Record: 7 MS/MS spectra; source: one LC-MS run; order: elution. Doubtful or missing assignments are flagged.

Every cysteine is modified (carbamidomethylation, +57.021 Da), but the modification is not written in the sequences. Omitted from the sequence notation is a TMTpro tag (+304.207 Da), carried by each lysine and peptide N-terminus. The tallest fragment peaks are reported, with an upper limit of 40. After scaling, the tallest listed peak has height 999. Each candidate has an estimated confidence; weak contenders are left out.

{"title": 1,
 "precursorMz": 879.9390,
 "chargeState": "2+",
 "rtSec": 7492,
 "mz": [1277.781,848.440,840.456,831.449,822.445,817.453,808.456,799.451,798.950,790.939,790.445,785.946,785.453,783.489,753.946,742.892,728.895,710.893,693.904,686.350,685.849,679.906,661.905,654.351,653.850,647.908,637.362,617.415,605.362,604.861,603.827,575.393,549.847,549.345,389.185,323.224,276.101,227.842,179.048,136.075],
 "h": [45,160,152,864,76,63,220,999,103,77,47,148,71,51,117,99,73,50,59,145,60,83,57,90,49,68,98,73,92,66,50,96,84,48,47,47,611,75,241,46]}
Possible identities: {"RRPS(ph)AASLM(ox)LPC": "50%", "RRPSAAS(ph)LM(ox)LPC": "40%"}
What each peak is under the best match: 276.10 is y2 | 179.05 is y1 | 617.42 is b2 | 685.85 is b9 2+ | 783.49 is b4-H3PO4 | 389.19 is y3

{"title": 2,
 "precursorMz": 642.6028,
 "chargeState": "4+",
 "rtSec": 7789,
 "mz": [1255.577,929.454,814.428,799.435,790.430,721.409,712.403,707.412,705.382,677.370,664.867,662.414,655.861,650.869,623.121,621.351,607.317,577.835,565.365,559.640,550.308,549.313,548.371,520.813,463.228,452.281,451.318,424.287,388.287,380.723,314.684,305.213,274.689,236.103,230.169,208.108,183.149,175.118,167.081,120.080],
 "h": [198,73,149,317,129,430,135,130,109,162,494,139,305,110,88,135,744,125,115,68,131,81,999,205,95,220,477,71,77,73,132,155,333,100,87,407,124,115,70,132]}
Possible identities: {"SKTDNSSLSS(ph)PLNPK": "70%", "SKTDNSSLS(ph)SPLNPK": "15%", "SKTDNSS(ph)LSSPLNPK": "10%"}
What each peak is under the best match: 548.37 is y2 | 664.87 is b7 2+ | 451.32 is y1 | 721.41 is b8 2+ | 274.69 is y2 2+ | 799.44 is b10-H3PO4 2+ | 655.86 is b7-H2O 2+ | 520.81 is b4 2+ | 305.21 is intact tag | 662.41 is y3 | 712.40 is b8-H2O 2+ | 621.35 is b6 2+ | 577.84 is b5 2+

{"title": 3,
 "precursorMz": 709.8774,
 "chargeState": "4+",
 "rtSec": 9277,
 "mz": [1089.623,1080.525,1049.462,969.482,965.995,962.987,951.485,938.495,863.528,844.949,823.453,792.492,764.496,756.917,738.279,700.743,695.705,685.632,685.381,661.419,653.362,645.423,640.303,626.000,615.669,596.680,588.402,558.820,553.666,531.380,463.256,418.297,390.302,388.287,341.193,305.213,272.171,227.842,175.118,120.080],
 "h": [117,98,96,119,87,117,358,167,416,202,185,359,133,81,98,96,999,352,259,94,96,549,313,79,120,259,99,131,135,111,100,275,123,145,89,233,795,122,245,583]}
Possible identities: {"ILGGFAPEHKEPTLPSDS(ph)PR": "95%"}
What each peak is: 272.17 is y2 | 120.08 is Imm-F | 645.42 is b4 | 863.53 is b6 | 792.49 is b5 | 951.49 is y9-H3PO4 | 685.63 is precursor-H3PO4 4+ 13C | 640.30 is y6-H3PO4 | 418.30 is b1 | 685.38 is precursor-H3PO4 4+ | 596.68 is b11 3+ | 175.12 is y1 | 305.21 is intact tag | 938.50 is y14-H3PO4 2+ | 553.67 is b10 3+ | 764.50 is a5 | 390.30 is a1 | 1089.62 is b8 | 531.38 is b2 | 588.40 is b3 | 738.28 is y6 | 1080.53 is y10-H3PO4 | 1049.46 is y9 | 341.19 is y3-H3PO4 | 756.92 is y11-H3PO4 2+

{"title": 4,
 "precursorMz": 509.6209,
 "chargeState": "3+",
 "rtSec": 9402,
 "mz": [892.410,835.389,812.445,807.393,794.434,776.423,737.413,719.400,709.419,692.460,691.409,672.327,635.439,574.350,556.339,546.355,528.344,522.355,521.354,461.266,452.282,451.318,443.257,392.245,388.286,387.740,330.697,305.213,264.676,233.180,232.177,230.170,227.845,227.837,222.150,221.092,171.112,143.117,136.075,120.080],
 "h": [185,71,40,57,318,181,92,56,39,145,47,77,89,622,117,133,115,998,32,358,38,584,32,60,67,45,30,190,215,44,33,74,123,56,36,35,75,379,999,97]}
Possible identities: {"SS(ph)LYGIAK": "98%"}
What each peak is: 136.08 is Imm-Y | 522.36 is y2 | 574.35 is b3-H3PO4 | 451.32 is y1 | 143.12 is int. GI-CO | 461.27 is b2-H3PO4 | 794.43 is b5-H3PO4 | 305.21 is intact tag | 892.41 is b5 | 692.46 is y4 | 737.41 is b4-H3PO4 | 635.44 is y3 | 672.33 is b3 | 171.11 is int. GI | 835.39 is b4 | 392.25 is b1 | 807.39 is a4 | 221.09 is int. YG

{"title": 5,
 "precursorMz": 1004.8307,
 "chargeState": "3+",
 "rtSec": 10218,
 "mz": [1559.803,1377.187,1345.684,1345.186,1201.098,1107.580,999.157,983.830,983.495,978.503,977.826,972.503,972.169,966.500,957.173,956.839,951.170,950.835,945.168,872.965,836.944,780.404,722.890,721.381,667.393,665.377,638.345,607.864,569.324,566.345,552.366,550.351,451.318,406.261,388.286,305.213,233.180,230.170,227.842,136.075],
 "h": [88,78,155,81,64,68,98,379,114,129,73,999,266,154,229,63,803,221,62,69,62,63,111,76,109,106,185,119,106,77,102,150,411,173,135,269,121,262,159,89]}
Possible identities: {"TYS(ph)M(ox)ICLAIDDDDKTDK": "99%"}
What each peak is: 451.32 is y1 | 983.83 is precursor-CH4SO 3+ 13C | 305.21 is intact tag | 972.17 is precursor-H3PO4 3+ | 638.35 is b3-H3PO4 | 406.26 is b1 | 550.35 is y4 2+ | 607.86 is y5 2+ | 983.50 is precursor-CH4SO 3+ | 722.89 is y7 2+ | 667.39 is y3 | 569.32 is b2 | 665.38 is y6 2+ | 999.16 is precursor-NH3 3+ | 136.08 is Imm-Y | 1559.80 is y8 | 566.35 is y2 | 780.40 is y8 2+ | 836.94 is y9 2+

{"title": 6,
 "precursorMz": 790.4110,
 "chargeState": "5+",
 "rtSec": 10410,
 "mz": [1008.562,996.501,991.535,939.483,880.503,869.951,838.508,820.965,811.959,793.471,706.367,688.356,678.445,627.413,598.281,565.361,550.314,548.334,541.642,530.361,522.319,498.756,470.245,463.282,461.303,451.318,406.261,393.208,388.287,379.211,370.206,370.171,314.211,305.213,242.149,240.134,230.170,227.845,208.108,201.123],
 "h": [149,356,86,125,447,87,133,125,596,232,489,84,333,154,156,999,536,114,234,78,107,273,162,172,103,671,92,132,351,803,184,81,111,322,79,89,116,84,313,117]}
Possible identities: {"TGSSS(ph)PPGGPPKPGSQLDSM(ox)LGSLQSDLNK": "65%", "TGSS(ph)SPPGGPPKPGSQLDSM(ox)LGSLQSDLNK": "20%"}
What each peak is under the best match: 565.36 is y2 | 451.32 is y1 | 550.31 is b3 | 706.37 is b5-H3PO4 | 880.50 is y5 | 678.45 is y3 | 305.21 is intact tag | 793.47 is y4 | 463.28 is b2 | 598.28 is int. PGSQLD | 627.41 is int. PPK | 1008.56 is y6 | 838.51 is int. PGGPPK | 820.97 is b12-H3PO4 2+ | 201.12 is int. SL | 548.33 is y2-NH3 | 522.32 is a3 | 406.26 is b1 | 869.95 is b12 2+ | 991.54 is y6-NH3 | 370.17 is int. PGSQ | 242.15 is int. QL | 530.36 is int. PK

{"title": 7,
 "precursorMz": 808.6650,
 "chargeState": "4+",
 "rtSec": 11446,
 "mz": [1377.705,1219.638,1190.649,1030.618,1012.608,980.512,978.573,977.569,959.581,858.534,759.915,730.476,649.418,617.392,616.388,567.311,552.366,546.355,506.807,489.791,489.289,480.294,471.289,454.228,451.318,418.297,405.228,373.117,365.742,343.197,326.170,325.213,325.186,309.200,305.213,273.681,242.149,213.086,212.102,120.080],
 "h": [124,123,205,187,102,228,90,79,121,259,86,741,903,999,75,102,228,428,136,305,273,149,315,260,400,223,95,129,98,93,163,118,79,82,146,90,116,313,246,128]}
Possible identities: {"IQALQTACPDLQLSAAS(ph)VGNCPTK": "90%", "IQALQTACPDLQLS(ph)AASVGNCPTK": "10%"}
What each peak is under the best match: 617.39 is b3 | 649.42 is y3 | 730.48 is b4 | 546.36 is b2 | 451.32 is y1 | 213.09 is int. PD | 454.23 is int. PDLQ | 858.53 is b5 | 552.37 is y2 | 980.51 is y6 | 418.30 is b1 | 1190.65 is b8 | 1030.62 is b7 | 326.17 is int. PDL | 305.21 is intact tag | 373.12 is int. CPD | 1377.71 is y11-H3PO4 | 1219.64 is y9-H3PO4 | 959.58 is b6 | 325.21 is y3 2+ | 242.15 is int. LQ | 567.31 is int. PDLQL | 1012.61 is b7-H2O | 405.23 is y4 2+ | 343.20 is int. LQT | 325.19 is int. LQT-H2O

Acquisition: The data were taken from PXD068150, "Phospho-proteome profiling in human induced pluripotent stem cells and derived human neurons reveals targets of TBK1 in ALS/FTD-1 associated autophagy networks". Source organism: Homo sapiens. Conditions of this sample: method: TMTpro 18-plex, Orbitrap HCD MS2. Proteins were digested with trypsin. Precursor fragmentation: HCD.